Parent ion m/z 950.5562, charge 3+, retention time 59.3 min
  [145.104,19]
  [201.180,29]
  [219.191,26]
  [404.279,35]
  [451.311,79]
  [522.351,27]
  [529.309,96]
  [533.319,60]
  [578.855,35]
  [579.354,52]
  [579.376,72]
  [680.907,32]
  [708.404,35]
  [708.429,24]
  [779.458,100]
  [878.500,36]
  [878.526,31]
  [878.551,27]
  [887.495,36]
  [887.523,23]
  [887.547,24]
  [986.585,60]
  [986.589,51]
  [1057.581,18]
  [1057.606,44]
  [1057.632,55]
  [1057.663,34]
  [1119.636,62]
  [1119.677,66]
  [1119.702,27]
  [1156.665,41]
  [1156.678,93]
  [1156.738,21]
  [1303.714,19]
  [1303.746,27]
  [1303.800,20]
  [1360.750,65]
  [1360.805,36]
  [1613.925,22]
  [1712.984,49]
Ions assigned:
451.311  y1 +K(+304.21)
522.351  y2 +A
579.376  y3 +G
708.429  y4 +E
779.458  y5 +A
878.526  y6 +V
1119.677  y9 +GLA
404.279  b1 +(+304.21)-V
533.319  b2 +E
887.523  b6
986.585  b7 +V
1057.632  b8 +A
1156.678  b9 +V
1303.746  b10 +F
1613.925  b14-18
1712.984  b15-18
Match: (+304.21)-VEPGSIVAVFGLGTVGLAVAEGAK(+304.21)
Est. probability: 99%
Next best: nothing close
Modified residues: an iTRAQ 8-plex tag on the N-terminus and an iTRAQ 8-plex tag on K24
Calculated monoisotopic mass: 2848.6524 Da
Precursor mass error: -2.0 ppm
Bonds covered: 14 of 23
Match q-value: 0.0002
Measured neutral mass: 2848.647 Da
Residues the ladder does not order: P3-I6, G11-V15, G16-A18

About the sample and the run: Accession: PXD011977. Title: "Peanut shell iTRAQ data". The sample was obtained from Arachis hypogaea. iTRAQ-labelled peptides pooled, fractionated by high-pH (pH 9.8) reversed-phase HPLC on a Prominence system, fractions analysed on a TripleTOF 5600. Protease used: trypsin. The instrument in this experiment was TripleTOF 5600.